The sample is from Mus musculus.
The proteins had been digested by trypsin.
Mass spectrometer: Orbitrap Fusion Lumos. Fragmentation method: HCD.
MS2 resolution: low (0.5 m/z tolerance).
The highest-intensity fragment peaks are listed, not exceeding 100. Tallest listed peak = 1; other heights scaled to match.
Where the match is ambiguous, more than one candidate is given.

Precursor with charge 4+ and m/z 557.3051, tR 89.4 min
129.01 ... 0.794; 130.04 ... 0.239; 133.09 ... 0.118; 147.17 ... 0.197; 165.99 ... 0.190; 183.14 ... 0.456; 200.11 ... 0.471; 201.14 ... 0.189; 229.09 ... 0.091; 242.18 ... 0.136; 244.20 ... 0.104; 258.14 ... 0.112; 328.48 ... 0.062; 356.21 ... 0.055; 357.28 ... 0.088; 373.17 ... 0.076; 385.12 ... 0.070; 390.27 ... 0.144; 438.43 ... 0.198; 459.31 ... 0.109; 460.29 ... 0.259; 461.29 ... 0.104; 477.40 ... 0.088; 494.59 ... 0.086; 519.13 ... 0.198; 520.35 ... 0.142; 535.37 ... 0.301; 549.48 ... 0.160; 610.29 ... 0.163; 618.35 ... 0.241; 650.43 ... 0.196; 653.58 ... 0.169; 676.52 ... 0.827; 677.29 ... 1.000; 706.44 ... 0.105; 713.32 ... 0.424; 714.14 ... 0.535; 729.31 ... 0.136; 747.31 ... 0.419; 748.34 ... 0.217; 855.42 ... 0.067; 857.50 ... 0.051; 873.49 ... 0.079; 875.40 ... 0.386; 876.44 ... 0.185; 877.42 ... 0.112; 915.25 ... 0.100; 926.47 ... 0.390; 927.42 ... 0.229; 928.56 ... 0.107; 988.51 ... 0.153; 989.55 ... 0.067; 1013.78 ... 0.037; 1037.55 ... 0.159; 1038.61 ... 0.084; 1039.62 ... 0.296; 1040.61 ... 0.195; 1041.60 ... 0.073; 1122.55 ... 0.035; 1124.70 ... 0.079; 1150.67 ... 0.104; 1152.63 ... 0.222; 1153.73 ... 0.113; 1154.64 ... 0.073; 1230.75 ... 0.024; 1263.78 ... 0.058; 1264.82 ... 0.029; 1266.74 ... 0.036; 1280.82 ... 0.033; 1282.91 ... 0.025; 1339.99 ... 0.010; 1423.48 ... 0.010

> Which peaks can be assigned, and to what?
[(147.17, "y1"), (390.27, "y3"), (519.13, "y4"), (618.35, "y5"), (747.31, "y6"), (875.40, "y7"), (438.43, "y7++"), (988.51, "y8"), (1230.75, "y10"), (200.11, "b2"), (676.52, "b12++"), (129.01, "y1-H2O"), (258.14, "y2-H2O"), (373.17, "y3-NH3"), (857.50, "y7-H2O"), (183.14, "b2-NH3"), (729.31, "y6-H2O or y12++"), (748.34, "y6 M+1"), (876.44, "y7 M+1"), (989.55, "y8 M+1")]

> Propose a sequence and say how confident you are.
1) AQAEVDRLLEILKEVENEK, 99%

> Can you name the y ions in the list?
y1, y3, y4, y5, y6, y7, y8 and y10.

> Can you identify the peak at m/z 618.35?
You are looking at y5 at m/z 618.35, which corresponds to the last 5 residues (VENEK), charge 1+.

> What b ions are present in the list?
b2 and b12.